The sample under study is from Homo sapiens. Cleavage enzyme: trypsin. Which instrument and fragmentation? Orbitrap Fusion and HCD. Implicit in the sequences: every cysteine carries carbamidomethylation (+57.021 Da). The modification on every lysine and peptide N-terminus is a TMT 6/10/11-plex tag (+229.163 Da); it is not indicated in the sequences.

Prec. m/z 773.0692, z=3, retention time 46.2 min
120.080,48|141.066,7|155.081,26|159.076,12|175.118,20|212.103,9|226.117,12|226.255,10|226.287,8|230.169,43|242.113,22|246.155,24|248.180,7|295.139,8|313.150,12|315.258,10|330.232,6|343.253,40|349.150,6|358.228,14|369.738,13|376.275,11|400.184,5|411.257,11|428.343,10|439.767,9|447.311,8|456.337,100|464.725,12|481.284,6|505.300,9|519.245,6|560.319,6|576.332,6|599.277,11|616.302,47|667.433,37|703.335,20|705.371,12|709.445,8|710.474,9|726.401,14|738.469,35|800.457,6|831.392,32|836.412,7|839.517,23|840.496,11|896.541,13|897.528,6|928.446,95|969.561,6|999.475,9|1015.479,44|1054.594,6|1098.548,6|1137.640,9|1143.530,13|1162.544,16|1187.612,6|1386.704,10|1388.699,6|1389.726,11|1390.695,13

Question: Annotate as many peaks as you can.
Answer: 175.118 [y1], 246.155 [y2], 519.245 [y5], 616.302 [y6], 703.335 [y7], 831.392 [y9], 928.446 [y10], 464.725 [y10²⁺], 1015.479 [y11], 1162.544 [y12], 343.253 [b1], 456.337 [b2], 667.433 [b4], 738.469 [b5], 839.517 [b6], 896.541 [b7], 599.277 [y6-NH3], 1137.640 [b10-H2O], 315.258 [a1], 428.343 [a2], 710.474 [a5], 141.066 [internal TG-H2O], 155.081 [internal PG], 159.076 [internal TG], 212.103 [internal PN], 226.117 [internal PGA], 242.113 [internal SPG], 313.150 [internal SPGA], 120.080 [immonium F], 230.169 [intact tag]

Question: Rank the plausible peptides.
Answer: LIPNATGTGTFSPGASPGSEAR 0.99